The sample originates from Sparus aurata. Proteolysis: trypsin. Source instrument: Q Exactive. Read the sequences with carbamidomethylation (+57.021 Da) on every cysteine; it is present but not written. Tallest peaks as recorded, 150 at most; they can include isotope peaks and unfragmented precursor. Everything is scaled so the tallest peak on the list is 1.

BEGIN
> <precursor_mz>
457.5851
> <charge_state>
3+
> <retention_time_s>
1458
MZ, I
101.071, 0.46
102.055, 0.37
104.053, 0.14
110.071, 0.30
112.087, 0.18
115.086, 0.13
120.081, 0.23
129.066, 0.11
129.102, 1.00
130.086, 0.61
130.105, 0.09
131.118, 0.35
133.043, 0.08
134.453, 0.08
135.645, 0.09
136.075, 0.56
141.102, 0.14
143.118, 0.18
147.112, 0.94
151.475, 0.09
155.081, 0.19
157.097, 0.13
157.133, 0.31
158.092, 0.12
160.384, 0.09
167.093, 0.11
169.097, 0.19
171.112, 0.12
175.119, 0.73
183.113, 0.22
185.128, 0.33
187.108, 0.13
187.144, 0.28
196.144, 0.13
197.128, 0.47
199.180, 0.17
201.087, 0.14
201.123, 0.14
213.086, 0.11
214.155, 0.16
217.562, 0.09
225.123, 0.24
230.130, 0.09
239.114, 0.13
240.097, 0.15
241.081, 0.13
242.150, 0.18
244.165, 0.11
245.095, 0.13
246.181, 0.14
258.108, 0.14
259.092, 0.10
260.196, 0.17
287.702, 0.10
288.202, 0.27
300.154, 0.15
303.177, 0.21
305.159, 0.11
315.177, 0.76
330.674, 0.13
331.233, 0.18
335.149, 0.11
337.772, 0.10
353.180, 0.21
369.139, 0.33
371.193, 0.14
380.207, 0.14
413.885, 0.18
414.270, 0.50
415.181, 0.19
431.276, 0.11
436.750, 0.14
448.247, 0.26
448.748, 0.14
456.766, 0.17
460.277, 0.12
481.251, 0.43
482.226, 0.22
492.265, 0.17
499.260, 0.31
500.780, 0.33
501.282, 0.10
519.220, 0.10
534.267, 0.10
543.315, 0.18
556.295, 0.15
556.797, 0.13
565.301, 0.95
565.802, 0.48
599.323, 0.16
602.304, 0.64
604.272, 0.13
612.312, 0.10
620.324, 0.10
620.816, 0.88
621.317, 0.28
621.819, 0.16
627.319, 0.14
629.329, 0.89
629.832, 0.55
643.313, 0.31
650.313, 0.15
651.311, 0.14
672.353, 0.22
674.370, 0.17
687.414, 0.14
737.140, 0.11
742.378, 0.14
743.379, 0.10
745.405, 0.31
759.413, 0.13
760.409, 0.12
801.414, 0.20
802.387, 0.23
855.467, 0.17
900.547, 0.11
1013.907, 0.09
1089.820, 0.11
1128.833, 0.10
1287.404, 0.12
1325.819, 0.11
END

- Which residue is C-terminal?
  Arginine, written R.

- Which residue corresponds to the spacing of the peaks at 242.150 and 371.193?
  The difference is 129.043, which corresponds to glutamate (E), residue mass 129.043.

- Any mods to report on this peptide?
  Modifications to report: none.

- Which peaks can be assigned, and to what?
  565.301 y_9^2, 629.329 y_10^2, 620.816 y_10-NH3^2, 175.119 y_1, 629.832 y_10^2 13C, 565.802 y_9^2 13C, 101.071 immonium Q, 102.055 immonium E, 500.780 y_8^2, 643.313 y_5-NH3, 621.317 y_10-NH3^2 13C, 225.123 b_2-NH3, 482.226 b_4-NH3, 353.180 b_3-H2O, 112.087 immonium R-NH3, 242.150 b_2, 855.467 y_7-NH3, 492.265 y_8-NH3^2, 214.155 a_2, 621.819 y_10-NH3^2 13C2, 300.154 internal-VAE, 556.295 y_9-H2O^2, 371.193 b_3, 742.378 y_6-NH3, 380.207 y_6^2, 436.750 y_7^2, 759.413 y_6, 330.674 y_5^2, 556.797 y_9-H2O^2 13C, 760.409 y_6 13C, 158.092 y_1-NH3, 743.379 y_6-NH3 13C, 620.324 y_10-H2O^2, 501.282 y_8^2 13C

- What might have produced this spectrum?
  IQEQLVAERER (99%)

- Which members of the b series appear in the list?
  b2 and b3.

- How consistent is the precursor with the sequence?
  Expected m/z 457.5844; deviation +1.5 ppm.

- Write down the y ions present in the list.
  y1, y5, y6, y7, y8, y9 and y10.

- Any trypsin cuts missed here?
  1 left uncut: after R9.